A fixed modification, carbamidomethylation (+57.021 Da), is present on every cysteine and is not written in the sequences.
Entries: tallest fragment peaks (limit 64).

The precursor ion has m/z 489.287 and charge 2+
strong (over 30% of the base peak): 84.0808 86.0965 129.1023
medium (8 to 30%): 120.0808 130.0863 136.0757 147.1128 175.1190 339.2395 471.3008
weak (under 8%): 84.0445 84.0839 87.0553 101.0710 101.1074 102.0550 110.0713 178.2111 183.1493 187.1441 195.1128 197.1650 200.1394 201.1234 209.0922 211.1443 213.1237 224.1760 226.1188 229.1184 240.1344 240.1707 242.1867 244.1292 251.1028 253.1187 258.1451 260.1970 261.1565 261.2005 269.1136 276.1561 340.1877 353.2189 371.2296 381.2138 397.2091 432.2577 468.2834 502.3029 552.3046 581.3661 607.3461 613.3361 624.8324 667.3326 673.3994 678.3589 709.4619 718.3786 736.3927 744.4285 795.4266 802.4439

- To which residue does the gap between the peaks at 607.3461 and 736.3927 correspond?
  Gap 129.0466: glutamate (E), residue mass 129.0426.

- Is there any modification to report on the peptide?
  Yes, specifically oxidation on M5.

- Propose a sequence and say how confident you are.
  KLESM[Oxidation]LLK, 0.99

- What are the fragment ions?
  147.11 = y1; 260.20 = y2; 607.35 = y5; 736.39 = y6; 242.19 = b2; 371.23 = b3; 718.38 = b6; 129.10 = y1-H2O; 130.09 = y1-NH3; 502.30 = y4-H2O; 224.18 = b2-H2O; 353.22 = b3-H2O; 101.11 = a1; 84.04 = imm. E-H2O; 84.08 = imm. K-NH3; 86.10 = imm. L/I; 102.06 = imm. E

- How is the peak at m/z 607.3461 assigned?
  m/z 607.3461: y5, the last 5 residues (SMLLK), charge 1+.

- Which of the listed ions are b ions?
  b2, b3 and b6.

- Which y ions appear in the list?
  y1, y2, y5 and y6.